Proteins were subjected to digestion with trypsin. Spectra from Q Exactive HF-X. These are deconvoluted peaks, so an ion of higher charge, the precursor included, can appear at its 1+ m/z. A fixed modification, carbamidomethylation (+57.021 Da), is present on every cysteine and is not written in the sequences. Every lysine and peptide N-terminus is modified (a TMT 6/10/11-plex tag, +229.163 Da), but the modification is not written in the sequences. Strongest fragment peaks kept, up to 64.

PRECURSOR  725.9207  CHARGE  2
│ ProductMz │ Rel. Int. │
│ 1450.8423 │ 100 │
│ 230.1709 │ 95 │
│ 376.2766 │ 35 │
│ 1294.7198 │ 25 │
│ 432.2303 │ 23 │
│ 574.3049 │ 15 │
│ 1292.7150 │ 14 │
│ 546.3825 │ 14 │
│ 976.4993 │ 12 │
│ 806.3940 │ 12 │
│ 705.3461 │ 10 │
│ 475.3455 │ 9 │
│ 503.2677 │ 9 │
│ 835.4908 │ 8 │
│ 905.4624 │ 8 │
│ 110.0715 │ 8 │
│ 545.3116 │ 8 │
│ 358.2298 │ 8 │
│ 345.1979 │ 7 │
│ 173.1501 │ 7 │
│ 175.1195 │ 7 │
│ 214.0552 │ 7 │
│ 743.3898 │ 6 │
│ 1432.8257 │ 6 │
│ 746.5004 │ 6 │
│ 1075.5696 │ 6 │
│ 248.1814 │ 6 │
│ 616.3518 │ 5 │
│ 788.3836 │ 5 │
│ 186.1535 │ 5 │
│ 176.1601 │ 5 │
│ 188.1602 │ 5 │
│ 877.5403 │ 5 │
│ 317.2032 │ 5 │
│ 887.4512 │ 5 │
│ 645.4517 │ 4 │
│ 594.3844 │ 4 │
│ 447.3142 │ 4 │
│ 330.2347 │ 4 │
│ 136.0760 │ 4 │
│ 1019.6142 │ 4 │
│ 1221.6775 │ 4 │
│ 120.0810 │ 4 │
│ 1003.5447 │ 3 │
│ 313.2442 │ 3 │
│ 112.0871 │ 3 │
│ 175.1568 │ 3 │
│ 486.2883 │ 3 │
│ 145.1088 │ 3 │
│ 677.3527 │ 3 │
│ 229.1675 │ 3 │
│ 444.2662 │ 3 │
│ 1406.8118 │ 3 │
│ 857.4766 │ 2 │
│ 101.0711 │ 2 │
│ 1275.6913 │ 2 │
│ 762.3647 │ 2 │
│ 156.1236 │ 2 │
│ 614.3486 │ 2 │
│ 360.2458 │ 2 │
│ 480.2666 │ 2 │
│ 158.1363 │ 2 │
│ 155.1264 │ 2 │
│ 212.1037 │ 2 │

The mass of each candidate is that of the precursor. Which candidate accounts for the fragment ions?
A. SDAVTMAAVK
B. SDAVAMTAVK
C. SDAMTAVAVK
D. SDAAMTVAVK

(D)

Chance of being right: 99%
Peak assignments: 230.1709 (intact tag); 317.2032 (b1); 376.2766 (y1); 432.2303 (b2); 475.3455 (y2); 503.2677 (b3); 546.3825 (y3); 574.3049 (b4); 645.4517 (y4); 677.3527 (a5); 705.3461 (b5); 746.5004 (y5); 788.3836 (b6-H2O); 806.3940 (b6); 877.5403 (y6); 887.4512 (b7-H2O); 905.4624 (b7); 976.4993 (b8); 1019.6142 (y8); 1075.5696 (b9); 1450.8423 (precursor)